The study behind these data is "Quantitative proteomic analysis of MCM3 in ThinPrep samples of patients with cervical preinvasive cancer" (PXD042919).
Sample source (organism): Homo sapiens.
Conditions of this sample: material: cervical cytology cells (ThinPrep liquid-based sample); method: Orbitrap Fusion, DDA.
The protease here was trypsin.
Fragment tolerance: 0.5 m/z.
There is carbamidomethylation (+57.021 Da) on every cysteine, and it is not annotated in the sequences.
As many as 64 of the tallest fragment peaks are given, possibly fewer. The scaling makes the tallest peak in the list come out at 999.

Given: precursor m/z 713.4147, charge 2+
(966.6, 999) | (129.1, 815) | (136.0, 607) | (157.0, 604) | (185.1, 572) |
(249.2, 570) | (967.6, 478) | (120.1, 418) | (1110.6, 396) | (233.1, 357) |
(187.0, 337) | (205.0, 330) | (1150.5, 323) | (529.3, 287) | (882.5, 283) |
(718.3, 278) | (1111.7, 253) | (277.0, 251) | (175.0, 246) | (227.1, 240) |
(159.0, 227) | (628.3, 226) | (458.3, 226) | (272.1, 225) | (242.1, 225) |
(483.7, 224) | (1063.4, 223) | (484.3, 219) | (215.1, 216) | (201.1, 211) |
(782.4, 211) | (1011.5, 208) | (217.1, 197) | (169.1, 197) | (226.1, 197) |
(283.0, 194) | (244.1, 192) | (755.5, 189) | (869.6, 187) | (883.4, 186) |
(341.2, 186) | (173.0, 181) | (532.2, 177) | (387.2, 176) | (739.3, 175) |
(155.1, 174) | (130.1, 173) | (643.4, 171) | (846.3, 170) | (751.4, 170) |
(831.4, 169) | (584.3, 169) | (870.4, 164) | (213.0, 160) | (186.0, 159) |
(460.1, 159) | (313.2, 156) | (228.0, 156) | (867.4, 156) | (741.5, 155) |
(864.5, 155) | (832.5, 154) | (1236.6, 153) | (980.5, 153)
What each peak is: y3 = 387.2, y4 = 458.3, y5 = 529.3, y6 = 628.3, y7 = 741.5, y8 = 869.6, y9 = 966.6, y11 = 1110.6, b2 = 185.1, b5 = 460.1, a2 = 157.0, y9 M+1 = 967.6, y11 M+1 = 1111.7
First choice: ALMGSPQLVAAVVR(me)
Chance of being right: 50%